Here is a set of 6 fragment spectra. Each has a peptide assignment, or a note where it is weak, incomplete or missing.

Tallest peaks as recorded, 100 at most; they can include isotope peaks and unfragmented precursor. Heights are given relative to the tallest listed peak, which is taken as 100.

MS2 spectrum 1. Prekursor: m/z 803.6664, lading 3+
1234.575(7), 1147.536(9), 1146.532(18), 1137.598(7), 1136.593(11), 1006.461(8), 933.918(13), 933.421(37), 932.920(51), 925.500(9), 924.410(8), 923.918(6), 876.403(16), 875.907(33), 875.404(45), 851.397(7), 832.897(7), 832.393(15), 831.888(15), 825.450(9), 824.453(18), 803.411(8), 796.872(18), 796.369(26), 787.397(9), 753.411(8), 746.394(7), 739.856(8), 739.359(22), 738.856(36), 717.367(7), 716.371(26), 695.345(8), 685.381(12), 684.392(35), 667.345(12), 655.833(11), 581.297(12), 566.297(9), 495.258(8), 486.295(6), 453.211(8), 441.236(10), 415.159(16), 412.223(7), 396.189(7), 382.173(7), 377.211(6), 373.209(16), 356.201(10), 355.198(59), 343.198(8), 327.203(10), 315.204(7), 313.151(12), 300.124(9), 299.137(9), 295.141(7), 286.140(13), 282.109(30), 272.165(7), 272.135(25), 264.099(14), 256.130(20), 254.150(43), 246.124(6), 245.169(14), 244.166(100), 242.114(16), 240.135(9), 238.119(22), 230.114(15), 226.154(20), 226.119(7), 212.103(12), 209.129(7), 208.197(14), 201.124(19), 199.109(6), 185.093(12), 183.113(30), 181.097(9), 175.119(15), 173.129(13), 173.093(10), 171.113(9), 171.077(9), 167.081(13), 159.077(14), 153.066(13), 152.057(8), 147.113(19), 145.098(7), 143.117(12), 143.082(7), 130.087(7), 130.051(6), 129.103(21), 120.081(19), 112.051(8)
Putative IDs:
  [Acetyl]-STS[Phospho]FDSADSSRPMMAPTTQNR, probability 40%
  [Acetyl]-ST[Phospho]SFDSADSSRPMMAPTTQNR, probability 30%
  [Acetyl]-S[Phospho]TSFDSADSSRPMMAPTTQNR, probability 25%
Positional isomers that this scan does not fully resolve.
Protein's organism: Neurospora crassa
Annotated peaks (best match): imm. F at 120.081; b1 at 130.051; y1 at 175.119; y2-NH3 at 272.135; b3-H3PO4 at 300.124; y12^2 at 695.345; y6 at 716.371; y13^2 at 738.856; y13^2+i at 739.359; y13^2+2i at 739.856; y7 at 787.397; y14^2 at 796.369; y14^2+i at 796.872; y15^2 at 831.888; y15^2+i at 832.393; y15^2+2i at 832.897; y16^2 at 875.404; y16^2+i at 875.907; y16^2+2i at 876.403; y17-H2O^2 at 923.918; y17-NH3^2 at 924.410; y17^2 at 932.920; y17^2+i at 933.421; y17^2+2i at 933.918; y18^2 at 1006.461; y10 at 1146.532; y10+i at 1147.536

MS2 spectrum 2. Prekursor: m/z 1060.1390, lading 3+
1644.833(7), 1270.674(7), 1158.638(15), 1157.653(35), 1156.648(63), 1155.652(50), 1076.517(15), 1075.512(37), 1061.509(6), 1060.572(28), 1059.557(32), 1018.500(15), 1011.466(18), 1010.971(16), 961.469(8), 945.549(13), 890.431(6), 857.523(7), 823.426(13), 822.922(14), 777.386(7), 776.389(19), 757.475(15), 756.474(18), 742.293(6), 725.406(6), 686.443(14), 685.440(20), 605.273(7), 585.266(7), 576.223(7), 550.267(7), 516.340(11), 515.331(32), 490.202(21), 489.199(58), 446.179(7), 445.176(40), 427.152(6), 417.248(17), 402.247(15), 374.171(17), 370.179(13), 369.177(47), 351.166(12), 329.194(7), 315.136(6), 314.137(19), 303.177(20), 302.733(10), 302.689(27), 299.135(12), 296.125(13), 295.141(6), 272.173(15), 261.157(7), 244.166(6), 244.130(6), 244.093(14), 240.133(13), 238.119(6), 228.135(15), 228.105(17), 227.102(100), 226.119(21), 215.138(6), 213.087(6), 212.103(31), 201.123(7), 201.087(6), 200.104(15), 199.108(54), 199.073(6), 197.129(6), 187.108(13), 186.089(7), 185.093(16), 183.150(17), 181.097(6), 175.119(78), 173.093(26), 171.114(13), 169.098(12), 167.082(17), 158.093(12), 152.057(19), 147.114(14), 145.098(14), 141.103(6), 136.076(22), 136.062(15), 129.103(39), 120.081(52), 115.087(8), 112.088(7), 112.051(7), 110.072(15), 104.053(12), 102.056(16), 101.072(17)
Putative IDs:
  EYTRPS[Phospho]TANSDAASVSGSEIGGANPFDLER, probability 45%
  EYTRPST[Phospho]ANSDAASVSGSEIGGANPFDLER, probability 20%
  EYTRPSTANS[Phospho]DAASVSGSEIGGANPFDLER, probability 10%
  EYT[Phospho]RPSTANSDAASVSGSEIGGANPFDLER, probability 5%
Positional isomers that this scan does not fully resolve.
Protein's organism: Neurospora crassa
Annotated peaks (best match): a1 at 102.056; imm. R-NH3 at 112.088; imm. F at 120.081; imm. Y at 136.076; y1-NH3 at 158.093; y1 at 175.119; y3 at 417.248; b4 at 550.267; y6 at 776.389; y6+i at 777.386; y7 at 890.431; y8 at 961.469; y9 at 1018.500; y10 at 1075.512; y10+i at 1076.517

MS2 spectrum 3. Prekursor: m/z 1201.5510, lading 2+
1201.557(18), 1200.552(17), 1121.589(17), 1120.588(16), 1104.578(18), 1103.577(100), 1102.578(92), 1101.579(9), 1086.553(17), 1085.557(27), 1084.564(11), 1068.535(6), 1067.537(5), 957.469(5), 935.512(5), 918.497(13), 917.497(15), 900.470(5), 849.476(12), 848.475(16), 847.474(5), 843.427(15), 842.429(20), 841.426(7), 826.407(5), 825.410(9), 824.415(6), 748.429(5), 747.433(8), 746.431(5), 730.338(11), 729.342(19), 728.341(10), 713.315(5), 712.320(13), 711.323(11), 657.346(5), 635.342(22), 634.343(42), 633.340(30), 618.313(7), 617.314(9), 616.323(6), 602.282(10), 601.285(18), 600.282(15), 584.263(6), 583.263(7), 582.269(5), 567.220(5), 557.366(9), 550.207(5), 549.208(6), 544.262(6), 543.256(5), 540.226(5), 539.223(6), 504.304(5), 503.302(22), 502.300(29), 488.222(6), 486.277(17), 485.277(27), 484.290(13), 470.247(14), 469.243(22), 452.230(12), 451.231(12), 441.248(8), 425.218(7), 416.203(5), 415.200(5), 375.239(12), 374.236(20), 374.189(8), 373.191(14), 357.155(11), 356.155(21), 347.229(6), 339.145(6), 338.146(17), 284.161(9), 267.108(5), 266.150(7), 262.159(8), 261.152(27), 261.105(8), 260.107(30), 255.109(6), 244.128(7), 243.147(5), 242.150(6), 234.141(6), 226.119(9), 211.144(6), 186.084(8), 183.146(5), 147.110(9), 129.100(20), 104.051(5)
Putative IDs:
  KATVGQNNGSEDGET[Phospho]GGYPIISK, probability 45%
  KATVGQNNGS[Phospho]EDGETGGYPIISK, probability 35%
  KAT[Phospho]VGQNNGSEDGETGGYPIISK, probability 10%
Positional isomers that this scan does not fully resolve.
Protein's organism: Neurospora crassa
Annotated peaks (best match): y1-H2O at 129.100; y1 at 147.110; y2 at 234.141; b3-NH3 at 284.161; y3 at 347.229; y5 at 557.366; b12^2 at 601.285; y9-H3PO4 at 917.497; y9-H3PO4+i at 918.497; b10 at 957.469; y11-H3PO4 at 1103.577; y11-H3PO4+i at 1104.578

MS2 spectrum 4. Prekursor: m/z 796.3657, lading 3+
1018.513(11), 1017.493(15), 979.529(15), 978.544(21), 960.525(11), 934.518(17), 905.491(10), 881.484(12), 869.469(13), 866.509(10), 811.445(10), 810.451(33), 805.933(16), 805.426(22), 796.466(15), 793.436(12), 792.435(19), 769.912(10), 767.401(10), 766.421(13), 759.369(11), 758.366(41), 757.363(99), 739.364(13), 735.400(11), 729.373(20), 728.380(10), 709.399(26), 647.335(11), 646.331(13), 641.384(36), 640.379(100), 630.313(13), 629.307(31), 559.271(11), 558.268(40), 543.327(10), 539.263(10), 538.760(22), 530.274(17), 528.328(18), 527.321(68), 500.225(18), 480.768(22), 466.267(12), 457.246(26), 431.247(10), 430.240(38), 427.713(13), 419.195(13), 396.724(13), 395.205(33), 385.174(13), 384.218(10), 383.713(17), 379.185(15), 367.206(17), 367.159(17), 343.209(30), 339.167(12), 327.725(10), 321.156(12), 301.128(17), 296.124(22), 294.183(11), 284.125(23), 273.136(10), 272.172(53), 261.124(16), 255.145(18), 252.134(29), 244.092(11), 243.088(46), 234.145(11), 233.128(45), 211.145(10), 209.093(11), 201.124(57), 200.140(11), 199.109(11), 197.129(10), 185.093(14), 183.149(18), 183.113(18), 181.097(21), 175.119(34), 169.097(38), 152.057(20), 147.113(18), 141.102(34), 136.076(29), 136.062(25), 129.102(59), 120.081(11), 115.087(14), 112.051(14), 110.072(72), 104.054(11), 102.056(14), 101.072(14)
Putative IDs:
  TGVHYAQPYLT[Phospho]PATS[Phospho]PLSAPR, probability 95%
Precursor mass error: -0.3 ppm
Explained intensity: 45%
Protein's organism: Neurospora crassa
Annotated peaks: imm. Q at 101.072; imm. H at 110.072; imm. Y at 136.076; y1 at 175.119; y2-NH3 at 255.145; y2 at 272.172; y3 at 343.209; b7^2 at 379.185; b4 at 395.205; b8-NH3^2 at 419.195; b8^2 at 427.713; y4 at 430.240; y4+i at 431.247; PLSAP internal at 466.267; HYAQ internal at 500.225; a5 at 530.274; y10^2 at 538.760; y10^2+i at 539.263; y5 at 543.327; b5 at 558.268; b5+i at 559.271; b6 at 629.307; b6+i at 630.313; y6 at 640.379; y6+i at 641.384; y7-H3PO4 at 709.399; a7 at 729.373; b7 at 757.363; b7+i at 758.366; b7+2i at 759.369; y8-H3PO4 at 810.451; y9-H3PO4 at 881.484; y10-H3PO4 at 978.544; b9 at 1017.493

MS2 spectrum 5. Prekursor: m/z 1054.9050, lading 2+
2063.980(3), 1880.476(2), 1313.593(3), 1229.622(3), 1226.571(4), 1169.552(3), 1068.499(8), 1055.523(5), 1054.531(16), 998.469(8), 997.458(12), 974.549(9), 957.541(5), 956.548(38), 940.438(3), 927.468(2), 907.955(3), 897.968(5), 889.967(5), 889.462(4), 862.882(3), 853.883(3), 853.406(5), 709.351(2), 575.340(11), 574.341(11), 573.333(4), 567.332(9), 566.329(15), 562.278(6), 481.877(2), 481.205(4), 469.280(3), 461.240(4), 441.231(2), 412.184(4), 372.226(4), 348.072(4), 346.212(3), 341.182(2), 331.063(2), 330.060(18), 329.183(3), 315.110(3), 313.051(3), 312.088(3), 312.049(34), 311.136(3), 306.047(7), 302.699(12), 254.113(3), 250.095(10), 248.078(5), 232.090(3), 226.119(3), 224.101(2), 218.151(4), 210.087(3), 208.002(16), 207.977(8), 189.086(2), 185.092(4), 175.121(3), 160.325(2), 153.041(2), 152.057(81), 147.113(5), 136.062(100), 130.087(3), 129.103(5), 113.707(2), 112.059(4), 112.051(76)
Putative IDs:
  STT[Phospho]TGST[Phospho]SGTAGSGSFTDQAK, probability 15%
  STT[Phospho]TGS[Phospho]TSGTAGSGSFTDQAK, probability 15%
  STTT[Phospho]GST[Phospho]SGTAGSGSFTDQAK, probability 10%
  STTT[Phospho]GS[Phospho]TSGTAGSGSFTDQAK, probability 10%
Positional isomers that this scan does not fully resolve.
Annotated peaks (best match): y1-H2O at 129.103; y1-NH3 at 130.087; y1 at 147.113; b2 at 189.086; y2 at 218.151; y3-NH3 at 329.183; y3 at 346.212; y4 at 461.240; y5 at 562.278; y6 at 709.351; y8 at 853.406; y9 at 940.438; y10 at 997.458; y10+i at 998.469; y11 at 1068.499; y12 at 1169.552; y13 at 1226.571; y14 at 1313.593

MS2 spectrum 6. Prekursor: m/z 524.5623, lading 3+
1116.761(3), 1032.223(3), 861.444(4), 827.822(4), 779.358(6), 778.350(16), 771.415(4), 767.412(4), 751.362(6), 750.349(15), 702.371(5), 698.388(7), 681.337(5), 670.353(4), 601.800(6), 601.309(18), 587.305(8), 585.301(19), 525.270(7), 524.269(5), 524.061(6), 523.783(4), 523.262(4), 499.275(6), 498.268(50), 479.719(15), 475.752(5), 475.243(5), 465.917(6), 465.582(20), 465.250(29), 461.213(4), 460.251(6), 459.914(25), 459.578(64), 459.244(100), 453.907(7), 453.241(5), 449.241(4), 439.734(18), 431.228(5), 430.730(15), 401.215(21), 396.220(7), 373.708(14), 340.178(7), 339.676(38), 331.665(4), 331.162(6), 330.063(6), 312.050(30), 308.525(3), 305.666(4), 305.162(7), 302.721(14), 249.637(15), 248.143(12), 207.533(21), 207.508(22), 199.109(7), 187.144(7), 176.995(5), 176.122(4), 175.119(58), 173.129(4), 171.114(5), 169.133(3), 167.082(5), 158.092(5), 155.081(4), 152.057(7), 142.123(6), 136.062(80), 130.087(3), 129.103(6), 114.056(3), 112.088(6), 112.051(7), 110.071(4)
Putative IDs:
  [Acetyl]-AS[Phospho]RRNS[Phospho]LSPPER, probability 95%
Precursor mass error: -0.2 ppm
Explained intensity: 22%
Protein's organism: Neurospora crassa
Annotated peaks: imm. R-NH3 at 112.088; b1 at 114.056; y1-NH3 at 158.092; y1 at 175.119; y1+i at 176.122; b4-H3PO4^2 at 248.143; y4^2 at 249.637; b5-H3PO4^2 at 305.162; b5-H3PO4^2+i at 305.666; y3 at 401.215; y4 at 498.268; y4+i at 499.275; y5 at 585.301; y6 at 698.388; y7-H3PO4 at 767.412

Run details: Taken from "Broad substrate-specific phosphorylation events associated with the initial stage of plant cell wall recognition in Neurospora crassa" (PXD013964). Sample from Neurospora crassa. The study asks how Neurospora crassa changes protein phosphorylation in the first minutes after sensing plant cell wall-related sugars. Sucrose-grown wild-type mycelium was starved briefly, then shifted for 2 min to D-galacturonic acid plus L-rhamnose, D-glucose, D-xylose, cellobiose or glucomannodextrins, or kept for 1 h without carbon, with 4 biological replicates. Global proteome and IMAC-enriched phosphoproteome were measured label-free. The digesting enzyme was trypsin. The measurements were made on Q Exactive.